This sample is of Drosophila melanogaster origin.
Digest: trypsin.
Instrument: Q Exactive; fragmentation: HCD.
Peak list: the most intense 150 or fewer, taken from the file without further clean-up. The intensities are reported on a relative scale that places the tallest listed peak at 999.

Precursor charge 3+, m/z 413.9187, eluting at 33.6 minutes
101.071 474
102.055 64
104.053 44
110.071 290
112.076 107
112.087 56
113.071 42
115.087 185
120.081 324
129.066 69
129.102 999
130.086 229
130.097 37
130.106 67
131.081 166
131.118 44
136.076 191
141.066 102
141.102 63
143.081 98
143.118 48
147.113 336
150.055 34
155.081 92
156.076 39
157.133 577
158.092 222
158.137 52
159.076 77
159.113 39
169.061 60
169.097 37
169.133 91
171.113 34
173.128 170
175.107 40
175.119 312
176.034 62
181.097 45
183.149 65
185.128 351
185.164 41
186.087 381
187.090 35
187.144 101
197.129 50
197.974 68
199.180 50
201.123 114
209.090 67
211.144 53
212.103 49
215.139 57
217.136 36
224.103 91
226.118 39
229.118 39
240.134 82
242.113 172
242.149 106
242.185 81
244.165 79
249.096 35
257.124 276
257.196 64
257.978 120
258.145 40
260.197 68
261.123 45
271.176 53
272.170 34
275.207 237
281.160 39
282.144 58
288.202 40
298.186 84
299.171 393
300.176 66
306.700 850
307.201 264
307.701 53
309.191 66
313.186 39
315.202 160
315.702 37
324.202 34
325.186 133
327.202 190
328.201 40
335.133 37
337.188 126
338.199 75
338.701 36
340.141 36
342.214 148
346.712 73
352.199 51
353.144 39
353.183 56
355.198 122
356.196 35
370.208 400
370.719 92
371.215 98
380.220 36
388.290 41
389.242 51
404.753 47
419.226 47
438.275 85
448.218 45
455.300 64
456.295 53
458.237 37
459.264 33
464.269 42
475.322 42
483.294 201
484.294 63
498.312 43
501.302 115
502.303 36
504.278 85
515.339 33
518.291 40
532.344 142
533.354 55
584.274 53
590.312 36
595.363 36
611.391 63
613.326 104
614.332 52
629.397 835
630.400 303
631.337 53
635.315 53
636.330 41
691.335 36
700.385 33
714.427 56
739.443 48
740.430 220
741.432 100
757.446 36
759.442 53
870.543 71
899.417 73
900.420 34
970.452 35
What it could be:
1. LANALQPGSIKK (prob. 99%)
Molecular formula: C55H98N16O16
Explained intensity: 47%
Bonds covered: 10 of 11
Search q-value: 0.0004
Protein's organism: Drosophila melanogaster
Neutral mass: 1238.734 Da
Order not shown by the fragments: L1-A2
Annotated peaks: 101.071 [imm Q], 129.102 [y1-H2O], 130.086 [y1-NH3], 130.106 [y1-H2O iso1], 147.113 [y1], 157.133 [a2], 158.137 [a2 iso1], 185.128 [b2], 224.103 [int(PGS-H2O)], 240.134 [int(GSI-H2O)], 242.113 [int(PGS)], 257.124 [int(ANA)], 257.196 [y2-H2O], 258.145 [int(GSI)], 271.176 [a3], 275.207 [y2], 281.160 [b3-H2O], 282.144 [b3-NH3], 299.171 [b3], 300.176 [b3 iso1], 313.186 [int(ALQ)], 315.202 [y6²⁺], 315.702 [y6²⁺ iso1], 342.214 [a4], 352.199 [b4-H2O], 353.183 [b4-NH3], 355.198 [int(PGSI)], 370.208 [b4], 370.719 [y7-NH3²⁺], 388.290 [y3], 455.300 [a5], 475.322 [y4], 483.294 [b5], 484.294 [b5 iso1], 532.344 [y5], 611.391 [y6-H2O], 629.397 [y6], 630.400 [y6 iso1], 739.443 [y7-H2O], 740.430 [y7-NH3], 741.432 [y7-NH3 iso1], 870.543 [y8]